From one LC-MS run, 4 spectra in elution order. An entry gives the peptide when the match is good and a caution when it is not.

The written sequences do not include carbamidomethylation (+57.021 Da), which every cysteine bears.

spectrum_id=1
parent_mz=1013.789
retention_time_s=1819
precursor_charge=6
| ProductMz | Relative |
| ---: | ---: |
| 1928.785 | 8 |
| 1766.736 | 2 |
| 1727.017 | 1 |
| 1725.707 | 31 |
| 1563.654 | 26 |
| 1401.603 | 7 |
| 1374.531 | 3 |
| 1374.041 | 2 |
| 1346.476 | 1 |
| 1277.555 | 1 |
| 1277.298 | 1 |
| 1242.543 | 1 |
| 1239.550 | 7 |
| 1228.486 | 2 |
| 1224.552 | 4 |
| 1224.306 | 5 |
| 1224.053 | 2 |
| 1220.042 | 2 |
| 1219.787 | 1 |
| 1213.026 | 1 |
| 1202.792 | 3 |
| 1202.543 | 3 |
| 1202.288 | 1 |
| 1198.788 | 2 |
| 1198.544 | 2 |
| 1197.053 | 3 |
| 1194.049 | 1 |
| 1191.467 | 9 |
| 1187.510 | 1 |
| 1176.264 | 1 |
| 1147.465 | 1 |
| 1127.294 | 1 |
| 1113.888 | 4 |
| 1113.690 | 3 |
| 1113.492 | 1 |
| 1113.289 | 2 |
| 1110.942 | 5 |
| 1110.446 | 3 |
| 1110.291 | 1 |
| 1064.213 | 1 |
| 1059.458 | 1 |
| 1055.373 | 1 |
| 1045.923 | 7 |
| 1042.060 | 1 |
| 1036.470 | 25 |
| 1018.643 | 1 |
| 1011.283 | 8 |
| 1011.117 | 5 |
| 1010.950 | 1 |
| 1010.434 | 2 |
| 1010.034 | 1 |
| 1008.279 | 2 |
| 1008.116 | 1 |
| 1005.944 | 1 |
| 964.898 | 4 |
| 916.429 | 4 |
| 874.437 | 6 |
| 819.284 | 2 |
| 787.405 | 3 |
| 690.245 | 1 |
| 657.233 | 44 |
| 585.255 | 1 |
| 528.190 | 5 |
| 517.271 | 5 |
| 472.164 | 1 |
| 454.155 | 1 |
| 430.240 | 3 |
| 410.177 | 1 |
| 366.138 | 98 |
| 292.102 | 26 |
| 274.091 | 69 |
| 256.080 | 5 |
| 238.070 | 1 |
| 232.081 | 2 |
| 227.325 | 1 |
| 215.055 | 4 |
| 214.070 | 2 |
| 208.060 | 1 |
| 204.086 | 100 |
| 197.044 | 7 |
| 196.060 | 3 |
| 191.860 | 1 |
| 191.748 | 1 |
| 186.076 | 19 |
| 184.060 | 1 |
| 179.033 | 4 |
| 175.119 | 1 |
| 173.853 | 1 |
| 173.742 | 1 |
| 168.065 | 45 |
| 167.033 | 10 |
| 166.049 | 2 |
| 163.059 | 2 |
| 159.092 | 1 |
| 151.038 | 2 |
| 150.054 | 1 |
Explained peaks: no assignments
Peptide candidates: unknown

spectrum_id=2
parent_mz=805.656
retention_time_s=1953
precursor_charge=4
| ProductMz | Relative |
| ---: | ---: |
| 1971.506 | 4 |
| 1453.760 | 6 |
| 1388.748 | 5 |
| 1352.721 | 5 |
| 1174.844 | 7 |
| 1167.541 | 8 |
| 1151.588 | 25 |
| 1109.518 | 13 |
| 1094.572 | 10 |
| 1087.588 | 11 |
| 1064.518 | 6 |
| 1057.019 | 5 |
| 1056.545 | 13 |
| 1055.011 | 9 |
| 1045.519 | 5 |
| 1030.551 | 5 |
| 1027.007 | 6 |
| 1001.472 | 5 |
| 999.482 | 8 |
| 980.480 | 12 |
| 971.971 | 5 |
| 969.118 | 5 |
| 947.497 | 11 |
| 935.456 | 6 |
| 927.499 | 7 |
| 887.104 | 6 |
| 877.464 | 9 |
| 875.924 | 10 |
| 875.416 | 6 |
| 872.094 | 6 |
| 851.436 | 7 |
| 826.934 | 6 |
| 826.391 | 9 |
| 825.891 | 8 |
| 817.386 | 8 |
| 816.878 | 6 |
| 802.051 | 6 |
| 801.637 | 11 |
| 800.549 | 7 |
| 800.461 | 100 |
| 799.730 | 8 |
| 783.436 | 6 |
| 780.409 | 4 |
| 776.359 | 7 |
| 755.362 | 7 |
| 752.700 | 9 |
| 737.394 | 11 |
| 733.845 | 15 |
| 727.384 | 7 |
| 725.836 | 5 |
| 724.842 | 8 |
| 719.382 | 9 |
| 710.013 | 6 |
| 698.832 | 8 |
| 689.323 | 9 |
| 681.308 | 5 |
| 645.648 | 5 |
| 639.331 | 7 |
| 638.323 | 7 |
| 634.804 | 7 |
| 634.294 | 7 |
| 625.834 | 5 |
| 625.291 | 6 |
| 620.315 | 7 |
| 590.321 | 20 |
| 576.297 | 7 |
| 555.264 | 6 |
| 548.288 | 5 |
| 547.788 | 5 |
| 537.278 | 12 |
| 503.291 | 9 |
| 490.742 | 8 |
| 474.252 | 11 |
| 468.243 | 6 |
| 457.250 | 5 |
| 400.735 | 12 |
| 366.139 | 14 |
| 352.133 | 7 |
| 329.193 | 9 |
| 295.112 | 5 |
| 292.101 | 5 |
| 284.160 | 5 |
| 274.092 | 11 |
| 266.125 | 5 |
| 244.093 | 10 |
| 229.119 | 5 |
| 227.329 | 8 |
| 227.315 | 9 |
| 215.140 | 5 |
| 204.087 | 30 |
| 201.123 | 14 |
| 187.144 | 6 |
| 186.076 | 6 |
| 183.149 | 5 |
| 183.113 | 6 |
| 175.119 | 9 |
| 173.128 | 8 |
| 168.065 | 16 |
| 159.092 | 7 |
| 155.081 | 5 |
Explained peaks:
175.119: y1 +R
503.291: y4 +TQV
590.321: y5 +S
800.461: y7 +PL
400.735: y7^2
947.497: y8 +M(ox)
474.252: y8^2
1094.572: y9 +F
547.788: y9^2
1151.588: y10 +G
576.297: y10^2
625.834: y11^2 +V
826.934: y15^2
877.464: y16^2 +T
266.125: b2 +HQ
537.278: b5 +GTI
638.323: b6 +T
737.394: b7 +V
851.436: b8 +N
980.480: b9 +E
490.742: b9^2
1109.518: b10 +E
555.264: b10^2
634.294: b12^2 +GT
733.845: b14^2 +QA
783.436: y7-17
1087.588: y10-64
1388.748: y13-64
204.087: b4-17^2
620.315: b6-18
719.382: b7-18
625.291: b12-18^2
689.323: b13-18^2
724.842: b14-18^2
825.891: b16-18^2
875.416: b17-18^2
875.924: b17-17^2
1055.011: b21-17^2
173.128: internal TV-28
183.113: internal TV-18
187.144: internal TI-28
201.123: internal TV
215.140: internal TI
244.093: internal NE
295.112: internal FM(ox)
352.133: internal GFM(ox)
548.288: y9^2 13C
826.391: b16-18^2 13C
Peptide candidates:
- HQGTITVNEEGTQATTVTTVGFM(ox)PLSTQVR (prob. 0.99)

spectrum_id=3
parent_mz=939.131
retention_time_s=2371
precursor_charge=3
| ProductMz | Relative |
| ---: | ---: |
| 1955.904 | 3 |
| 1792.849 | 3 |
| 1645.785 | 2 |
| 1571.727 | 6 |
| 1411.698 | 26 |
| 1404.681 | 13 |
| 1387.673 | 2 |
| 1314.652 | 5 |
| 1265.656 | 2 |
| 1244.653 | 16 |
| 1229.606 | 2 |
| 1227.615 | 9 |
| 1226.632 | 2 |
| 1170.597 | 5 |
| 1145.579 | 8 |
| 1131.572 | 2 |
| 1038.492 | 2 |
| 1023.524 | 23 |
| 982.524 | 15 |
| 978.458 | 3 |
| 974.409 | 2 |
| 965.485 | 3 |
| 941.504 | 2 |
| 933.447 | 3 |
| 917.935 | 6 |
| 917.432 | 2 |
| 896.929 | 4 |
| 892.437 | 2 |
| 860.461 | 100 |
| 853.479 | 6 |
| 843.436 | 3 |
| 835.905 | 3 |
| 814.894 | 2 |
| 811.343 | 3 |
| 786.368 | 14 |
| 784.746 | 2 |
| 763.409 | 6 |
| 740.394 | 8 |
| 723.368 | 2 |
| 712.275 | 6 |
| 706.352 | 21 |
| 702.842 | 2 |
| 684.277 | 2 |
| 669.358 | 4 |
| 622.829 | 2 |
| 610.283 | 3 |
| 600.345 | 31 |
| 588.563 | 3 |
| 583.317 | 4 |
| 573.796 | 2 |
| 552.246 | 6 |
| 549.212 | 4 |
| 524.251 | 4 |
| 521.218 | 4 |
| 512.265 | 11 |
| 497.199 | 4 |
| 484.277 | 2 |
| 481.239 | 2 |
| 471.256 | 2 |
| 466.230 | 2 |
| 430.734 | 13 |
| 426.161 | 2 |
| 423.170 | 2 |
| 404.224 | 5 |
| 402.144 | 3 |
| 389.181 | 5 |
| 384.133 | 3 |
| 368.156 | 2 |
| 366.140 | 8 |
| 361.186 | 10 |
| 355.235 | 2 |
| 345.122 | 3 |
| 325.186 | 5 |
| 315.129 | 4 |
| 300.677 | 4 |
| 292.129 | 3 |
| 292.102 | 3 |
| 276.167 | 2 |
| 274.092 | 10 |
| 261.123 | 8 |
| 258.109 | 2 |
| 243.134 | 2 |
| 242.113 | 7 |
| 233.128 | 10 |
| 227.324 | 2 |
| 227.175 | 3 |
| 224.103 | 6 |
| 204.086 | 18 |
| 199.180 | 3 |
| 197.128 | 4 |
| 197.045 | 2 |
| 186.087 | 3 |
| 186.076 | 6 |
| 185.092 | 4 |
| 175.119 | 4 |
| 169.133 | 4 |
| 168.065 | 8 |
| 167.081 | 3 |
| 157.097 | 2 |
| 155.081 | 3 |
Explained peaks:
175.119: y1 +R
276.167: y2 +T
404.224: y3 +Q
600.345: y5 +PV
300.677: y5^2
763.409: y6 +Y
860.461: y7 +P
430.734: y7^2
1023.524: y8 +Y
512.265: y8^2
1170.597: y9 +F
1227.615: y10 +G
1314.652: y11 +S
1411.698: y12 +P
706.352: y12^2
1571.727: y13 +C
786.368: y13^2
835.905: y14^2 +V
917.432: y15^2 +Y
1038.492: y17^2 +LE
227.175: b2 +LL
355.235: b3 +Q
484.277: b4 +E
669.358: b6 +GQ
740.394: b7 +A
853.479: b8 +L
982.524: b9 +E
1145.579: b10 +Y
1244.653: b11 +V
1404.681: b12 +C
1645.785: b15 +PSG
1792.849: b16 +F
1955.904: b17 +Y
583.317: y5-17
843.436: y7-17
723.368: b7-17
965.485: b9-17
1226.632: b11-18
199.180: a2
933.447: p-17^3
157.097: internal PS-28
167.081: internal PS-18
169.133: internal PV-28
185.092: internal PS
186.087: internal GQ
197.128: internal PV
224.103: internal PSG-18
233.128: internal YP-28
242.113: internal PSG
243.134: internal LE
258.109: internal QE
261.123: internal YP
292.129: internal SGF
315.129: internal QEG
325.186: internal PVQ
345.122: internal CPS
389.181: internal PSGF
402.144: internal CPSG
423.170: internal YVC
552.246: internal PSGFY
Peptide candidates:
- LLQEGQALEYVCPSGFYPYPVQTR (prob. 0.99)

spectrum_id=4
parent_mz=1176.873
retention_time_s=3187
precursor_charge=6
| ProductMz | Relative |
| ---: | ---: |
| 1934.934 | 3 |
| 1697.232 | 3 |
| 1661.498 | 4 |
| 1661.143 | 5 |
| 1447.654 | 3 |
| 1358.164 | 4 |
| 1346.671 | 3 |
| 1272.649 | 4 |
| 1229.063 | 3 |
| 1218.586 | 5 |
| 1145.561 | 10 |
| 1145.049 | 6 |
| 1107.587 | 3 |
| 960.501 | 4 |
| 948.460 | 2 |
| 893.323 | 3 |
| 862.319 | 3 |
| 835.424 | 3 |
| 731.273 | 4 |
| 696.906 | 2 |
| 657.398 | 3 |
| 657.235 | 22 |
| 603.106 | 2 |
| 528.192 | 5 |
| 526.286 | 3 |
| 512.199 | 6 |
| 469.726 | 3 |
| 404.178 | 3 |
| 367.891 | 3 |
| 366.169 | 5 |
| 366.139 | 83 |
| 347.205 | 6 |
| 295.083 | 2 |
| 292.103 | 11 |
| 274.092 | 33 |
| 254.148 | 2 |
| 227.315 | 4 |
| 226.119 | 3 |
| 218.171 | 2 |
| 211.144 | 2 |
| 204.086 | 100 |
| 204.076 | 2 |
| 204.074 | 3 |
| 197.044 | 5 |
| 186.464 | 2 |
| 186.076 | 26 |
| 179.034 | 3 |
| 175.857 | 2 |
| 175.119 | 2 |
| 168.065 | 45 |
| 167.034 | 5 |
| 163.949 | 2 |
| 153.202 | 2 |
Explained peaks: no assignments
Peptide candidates: no peptide assigned

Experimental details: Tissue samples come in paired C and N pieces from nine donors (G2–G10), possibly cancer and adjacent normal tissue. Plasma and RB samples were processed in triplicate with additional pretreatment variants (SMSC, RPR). Protein digestion was performed with trypsin. Tandem mass spectra were obtained by HCD.